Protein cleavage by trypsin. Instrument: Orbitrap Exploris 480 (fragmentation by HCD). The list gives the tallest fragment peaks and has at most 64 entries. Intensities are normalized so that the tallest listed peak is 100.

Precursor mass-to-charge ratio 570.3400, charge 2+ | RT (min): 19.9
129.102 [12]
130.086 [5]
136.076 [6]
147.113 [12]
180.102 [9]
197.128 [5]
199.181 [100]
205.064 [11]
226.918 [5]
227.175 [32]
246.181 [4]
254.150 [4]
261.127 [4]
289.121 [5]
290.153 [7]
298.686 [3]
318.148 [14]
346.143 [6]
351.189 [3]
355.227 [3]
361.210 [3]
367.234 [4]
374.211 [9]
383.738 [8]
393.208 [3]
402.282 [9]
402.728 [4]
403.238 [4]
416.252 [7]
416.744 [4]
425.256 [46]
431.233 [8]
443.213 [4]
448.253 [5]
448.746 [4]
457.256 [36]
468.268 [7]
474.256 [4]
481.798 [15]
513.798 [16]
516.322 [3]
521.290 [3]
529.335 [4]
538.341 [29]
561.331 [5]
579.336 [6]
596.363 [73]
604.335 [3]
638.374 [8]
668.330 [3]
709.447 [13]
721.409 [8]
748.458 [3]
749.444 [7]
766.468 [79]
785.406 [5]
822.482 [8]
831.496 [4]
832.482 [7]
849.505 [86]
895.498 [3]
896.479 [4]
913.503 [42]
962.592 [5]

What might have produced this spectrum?
LIM[Oxidation]GIGHRVK [very strong]

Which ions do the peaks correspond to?
147.113 -> y1 | 246.181 -> y2 | 402.282 -> y3 | 596.363 -> y5 | 298.686 -> y5++ | 709.447 -> y6 | 355.227 -> y6++ | 766.468 -> y7 | 383.738 -> y7++ | 913.503 -> y8 | 457.256 -> y8++ | 513.798 -> y9++ | 227.175 -> b2 | 374.211 -> b3 | 431.233 -> b4 | 129.102 -> y1-H2O | 130.086 -> y1-NH3 | 579.336 -> y5-NH3 | 749.444 -> y7-NH3 | 849.505 -> y8-CH4SO | 896.479 -> y8-NH3 | 425.256 -> y8-CH4SO++ | 448.746 -> y8-NH3++ | 962.592 -> y9-CH4SO | 481.798 -> y9-CH4SO++ | 367.234 -> b4-CH4SO | 199.181 -> a2 | 403.238 -> a4 | 538.341 -> precursor-CH4SO++ | 561.331 -> precursor-H2O++ | 205.064 -> internal-M[Oxidation]G | 261.127 -> internal-IM[Oxidation] | 318.148 -> internal-IM[Oxidation]G | 351.189 -> internal-GHR